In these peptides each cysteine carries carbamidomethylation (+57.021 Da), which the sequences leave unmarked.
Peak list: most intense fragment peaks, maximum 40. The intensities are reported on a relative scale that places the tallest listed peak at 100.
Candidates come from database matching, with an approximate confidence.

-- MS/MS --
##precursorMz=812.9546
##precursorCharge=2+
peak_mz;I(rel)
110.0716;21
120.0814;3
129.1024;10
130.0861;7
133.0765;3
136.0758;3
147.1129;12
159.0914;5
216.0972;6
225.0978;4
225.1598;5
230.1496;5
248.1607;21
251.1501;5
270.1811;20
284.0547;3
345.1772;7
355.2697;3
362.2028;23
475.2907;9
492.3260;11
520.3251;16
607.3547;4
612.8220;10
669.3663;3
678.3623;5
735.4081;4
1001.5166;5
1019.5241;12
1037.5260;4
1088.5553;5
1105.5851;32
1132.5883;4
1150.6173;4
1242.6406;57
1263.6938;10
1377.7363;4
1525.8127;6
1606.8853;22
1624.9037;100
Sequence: VGLLHSQNTSLINTK (0.50) or VGLLHSQNTSLLNTK (0.50)
These differ only by I and L, which have the same mass.
Neutral mass: 1623.895 Da
What each peak is (first sequence): 110.0716 immonium H, 129.1024 a2, 130.0861 y1-NH3, 147.1129 y1, 216.0972 SQ internal, 225.0978 HS internal, 230.1496 y2-H2O, 248.1607 y2, 251.1501 LH internal, 270.1811 b3, 345.1772 y3-NH3, 362.2028 y3, 475.2907 y4, 492.3260 a5, 520.3251 b5, 607.3547 b6, 612.8220 y11-H2O++, 669.3663 y12-H2O++, 678.3623 y12++, 735.4081 b7, 1001.5166 y9-NH3, 1019.5241 b10-H2O, 1037.5260 b10, 1088.5553 y10-NH3, 1105.5851 y10, 1150.6173 b11, 1242.6406 y11, 1263.6938 b12, 1377.7363 b13, 1525.8127 y14, 1624.9037 prec

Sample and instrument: This sample is of Danio rerio origin. Experimental condition: material: larval heads. For digestion, trypsin was used. Data were collected on Q Exactive. Charge deconvolution was applied to those fragments whose charge was readable.